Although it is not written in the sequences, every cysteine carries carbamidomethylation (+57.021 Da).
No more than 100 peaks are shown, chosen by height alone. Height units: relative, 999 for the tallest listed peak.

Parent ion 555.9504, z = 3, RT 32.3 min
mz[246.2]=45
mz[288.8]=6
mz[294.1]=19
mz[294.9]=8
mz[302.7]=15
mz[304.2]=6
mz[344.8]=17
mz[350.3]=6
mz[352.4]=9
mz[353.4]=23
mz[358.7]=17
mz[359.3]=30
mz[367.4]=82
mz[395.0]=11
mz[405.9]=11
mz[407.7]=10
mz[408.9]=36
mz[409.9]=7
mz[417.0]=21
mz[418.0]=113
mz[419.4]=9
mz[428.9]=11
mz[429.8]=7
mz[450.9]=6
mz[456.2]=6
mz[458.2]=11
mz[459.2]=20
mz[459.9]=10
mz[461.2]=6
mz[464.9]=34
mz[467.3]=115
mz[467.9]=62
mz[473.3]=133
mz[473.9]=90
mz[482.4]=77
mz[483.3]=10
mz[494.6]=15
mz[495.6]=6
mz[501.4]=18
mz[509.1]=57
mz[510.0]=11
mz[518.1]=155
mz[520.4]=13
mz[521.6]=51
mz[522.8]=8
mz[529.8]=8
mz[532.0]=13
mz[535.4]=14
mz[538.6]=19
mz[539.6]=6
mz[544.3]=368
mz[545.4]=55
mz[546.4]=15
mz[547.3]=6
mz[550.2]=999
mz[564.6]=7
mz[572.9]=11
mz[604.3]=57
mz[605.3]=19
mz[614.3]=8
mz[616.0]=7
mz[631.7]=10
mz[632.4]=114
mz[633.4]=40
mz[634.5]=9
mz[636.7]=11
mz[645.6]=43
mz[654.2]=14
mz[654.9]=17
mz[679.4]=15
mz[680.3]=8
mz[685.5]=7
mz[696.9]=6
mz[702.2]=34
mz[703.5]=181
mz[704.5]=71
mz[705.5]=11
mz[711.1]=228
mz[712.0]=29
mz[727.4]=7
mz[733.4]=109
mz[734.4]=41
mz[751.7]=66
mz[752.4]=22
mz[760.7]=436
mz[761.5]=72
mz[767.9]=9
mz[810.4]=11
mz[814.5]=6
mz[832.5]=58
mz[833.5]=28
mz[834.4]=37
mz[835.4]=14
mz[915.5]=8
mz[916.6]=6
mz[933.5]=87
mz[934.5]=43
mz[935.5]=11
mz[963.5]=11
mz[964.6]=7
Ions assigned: 246.2 is y2+ +VK | 359.3 is y3+ +L | 632.4 is y5+ +SW | 703.5 is y6+ +A | 832.5 is y7+ +E | 933.5 is y8+ +T | 467.3 is y8++ | 604.3 is b4+ | 733.4 is b5+ +E | 367.4 is b5++ | 834.4 is b6+ +T | 418.0 is b6++ | 482.4 is b7++ +E | 518.1 is b8++ +A | 711.1 is b11++ +SWL | 760.7 is b12++ +V | 473.3 is b7-H2O++ | 550.2 is prec-H2O+++ | 605.3 is b4+ 13C | 633.4 is y5+ 13C | 704.5 is y6+ 13C | 734.4 is b5+ 13C | 833.5 is y7+ 13C | 835.4 is b6+ 13C | 934.5 is y8+ 13C
Peptide: RFNWETEASWLVK, 99%
Mods: none
Monoisotopic mass: 1664.8311 Da
Error: -1.0 ppm
Bond coverage: 8 of 12
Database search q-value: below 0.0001
Order not fixed by the main ion series: R1-W4, S9-W10

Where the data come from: Sample from Eubacterium limosum. Recorded for this sample: strain: ATCC 8486; material: cells; medium: defined medium with 50 mM proline betaine; treatment: growth substrate proline betaine. Digestion enzyme: trypsin. The spectra were recorded on Orbitrap Fusion. Low-resolution MS/MS; allow 0.5 m/z on fragment masses.